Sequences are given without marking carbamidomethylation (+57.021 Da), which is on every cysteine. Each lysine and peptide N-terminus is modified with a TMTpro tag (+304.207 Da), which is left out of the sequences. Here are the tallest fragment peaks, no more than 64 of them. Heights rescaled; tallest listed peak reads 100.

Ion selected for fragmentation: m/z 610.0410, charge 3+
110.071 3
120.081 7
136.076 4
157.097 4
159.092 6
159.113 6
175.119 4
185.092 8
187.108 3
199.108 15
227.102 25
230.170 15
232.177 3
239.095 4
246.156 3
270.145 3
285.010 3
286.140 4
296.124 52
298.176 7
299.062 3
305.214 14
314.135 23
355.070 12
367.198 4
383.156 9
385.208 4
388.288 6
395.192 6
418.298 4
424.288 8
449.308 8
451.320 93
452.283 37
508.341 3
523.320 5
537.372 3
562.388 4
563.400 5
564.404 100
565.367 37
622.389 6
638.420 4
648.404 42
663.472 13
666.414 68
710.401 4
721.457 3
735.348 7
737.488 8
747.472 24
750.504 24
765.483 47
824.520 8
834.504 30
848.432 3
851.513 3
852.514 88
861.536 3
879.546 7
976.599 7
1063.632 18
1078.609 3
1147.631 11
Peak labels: y1+ +K = 451.320, y2+ +L = 564.404, y3+ +V = 663.472, y4+ +S = 750.504, y5+ +E = 879.546, y6+ +P = 976.599, y7+ +S = 1063.632, b1+ +F = 452.283, b2+ +L = 565.367, b3+ +T = 666.414, b4+ +V = 765.483, b5+ +S = 852.514, b7+ +PE = 1078.609, y5-H2O+ = 861.536, b3-H2O+ = 648.404, b4-H2O+ = 747.472, b5-H2O+ = 834.504, b8-H2O+ = 1147.631, a1+ = 424.288, a2+ = 537.372, a3+ = 638.420, a4+ = 737.488, a5+ = 824.520, internal SP-CO = 157.097, internal VS-CO = 159.113, internal SP = 185.092, internal VS = 187.108, internal PE-CO = 199.108, internal PE = 227.102, internal SPE-H2O = 296.124, internal SPE = 314.135, internal TVSP = 385.208, immonium F = 120.081, tag ion = 305.214
Rank 1: FLTVSPESVLK
Assignment confidence: 99%
Competing matches: none in contention
Modified residues: only the fixed ones
Molecular formula: C73[13C]14H144N14[15N]4O23
Calculated monoisotopic mass: 1827.1003 Da
Mass error: +0.5 ppm
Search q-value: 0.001
Protein match: Adenosine kinase (Adk, P55264)
Location: 187-197
Neutral mass: 1827.101 Da
Cleavage: one end was not made by the enzyme
Order not shown by the fragments: none

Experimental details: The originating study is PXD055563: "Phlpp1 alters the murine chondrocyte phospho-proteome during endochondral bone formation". Species: Mus musculus. Sample details: material: chondrocytes; extract: total protein (unenriched); fraction: 07. Enzymatic digestion was performed using trypsin. MS instrument: Orbitrap Fusion Lumos.